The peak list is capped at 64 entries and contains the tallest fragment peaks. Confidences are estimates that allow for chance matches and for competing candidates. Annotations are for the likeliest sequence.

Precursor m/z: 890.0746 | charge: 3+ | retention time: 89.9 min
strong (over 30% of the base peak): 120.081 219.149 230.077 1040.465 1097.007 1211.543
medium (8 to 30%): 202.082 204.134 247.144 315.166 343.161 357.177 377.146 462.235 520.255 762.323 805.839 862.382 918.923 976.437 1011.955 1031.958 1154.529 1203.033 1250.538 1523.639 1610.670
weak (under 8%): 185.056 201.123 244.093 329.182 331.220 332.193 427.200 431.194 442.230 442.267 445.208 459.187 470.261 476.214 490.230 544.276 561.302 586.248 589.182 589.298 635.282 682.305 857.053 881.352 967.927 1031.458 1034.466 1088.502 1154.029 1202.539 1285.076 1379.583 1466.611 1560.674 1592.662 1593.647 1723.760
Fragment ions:
- 204.134: y2
- 332.193: y3
- 520.255: y5
- 635.282: y6
- 1034.466: y9
- 1250.538: y11
- 1379.583: y12
- 1466.611: y13
- 1523.639: y14
- 762.323: y14++
- 1610.670: y15
- 805.839: y15++
- 1723.760: y16
- 862.382: y16++
- 918.923: y17++
- 976.437: y18++
- 1011.955: y19++
- 1040.465: y20++
- 1097.007: y21++
- 1154.029: y22++
- 1211.543: y23++
- 1285.076: y24++
- 857.053: y24+++
- 247.144: b2
- 476.214: b4
- 589.298: b5
- 315.166: y3-NH3
- 1592.662: y15-H2O
- 1593.647: y15-NH3
- 967.927: y18-NH3++
- 1031.458: y20-H2O++
- 1031.958: y20-NH3++
- 1088.502: y21-NH3++
- 1202.539: y23-H2O++
- 1203.033: y23-NH3++
- 459.187: b4-NH3
- 219.149: a2
- 561.302: a5
- 201.123: LS internal
- 202.082: N(deam)N-CO internal
- 230.077: N(deam)N internal
- 244.093: EN internal
- 343.161: N(deam)NI internal
- 357.177: IGAD internal
- 377.146: FN(deam)N internal
- 490.230: FN(deam)NI internal
- 120.081: imm. F
- 1154.529: y22++ isotope
Assignment: VFN(deam)NIGADLLSGSESENREDGMQGK
Assignment confidence: low
Runners-up: VFNN(deam)IGADLLSGSESENREDGMQGK, low
The fragments leave the site open.
From protein: SCY1-like protein 2 (Scyl2, Q8CFE4) | Taxon: Mus musculus

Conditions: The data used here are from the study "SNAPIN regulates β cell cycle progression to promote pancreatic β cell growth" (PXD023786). Organism: Mus musculus. Recorded for this sample: strain: Min6; material: pancreatic beta cell line cells; treatment: anti-Flag pull-down; extract: Flag immunoprecipitation eluate. Protein cleavage by trypsin. Measured on Orbitrap Fusion Lumos (HCD).